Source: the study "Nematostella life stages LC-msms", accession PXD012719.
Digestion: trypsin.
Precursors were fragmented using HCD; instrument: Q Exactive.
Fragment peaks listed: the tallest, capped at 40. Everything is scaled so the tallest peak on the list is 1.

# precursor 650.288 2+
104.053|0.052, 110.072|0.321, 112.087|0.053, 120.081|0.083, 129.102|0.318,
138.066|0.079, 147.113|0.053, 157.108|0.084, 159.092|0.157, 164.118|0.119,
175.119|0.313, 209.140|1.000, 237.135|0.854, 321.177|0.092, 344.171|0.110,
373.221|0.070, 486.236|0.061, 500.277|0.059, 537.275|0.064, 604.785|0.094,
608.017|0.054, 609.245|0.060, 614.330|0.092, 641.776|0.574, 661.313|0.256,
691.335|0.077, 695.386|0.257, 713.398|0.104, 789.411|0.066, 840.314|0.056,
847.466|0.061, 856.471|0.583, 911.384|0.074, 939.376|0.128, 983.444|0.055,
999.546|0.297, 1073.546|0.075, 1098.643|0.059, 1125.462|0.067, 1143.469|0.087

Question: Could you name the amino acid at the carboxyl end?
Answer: Arginine [R].

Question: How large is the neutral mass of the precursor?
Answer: 1298.561 Da, where the mass equals 2 times (m/z − 1.00728).

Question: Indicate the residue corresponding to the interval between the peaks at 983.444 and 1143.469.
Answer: The gap comes to 160.025. The residue that fits is cysteine (C) with carbamidomethylation, residue mass 160.031.

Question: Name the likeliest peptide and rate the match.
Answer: RC[Carbamidomethyl]YEAC[Carbamidomethyl]VWR
Reliability: very strong

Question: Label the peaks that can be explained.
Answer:
175.12 → y1
691.34 → y5
983.44 → y7
1143.47 → y8
609.25 → b4
840.31 → b6
939.38 → b7
1125.46 → b8
157.11 → y1-18
344.17 → y2-17
911.38 → a7
641.78 → precursor-17^2
112.09 → R-17 immonium
159.09 → W immonium

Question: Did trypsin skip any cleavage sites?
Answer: 1; cleavage was missed after R1.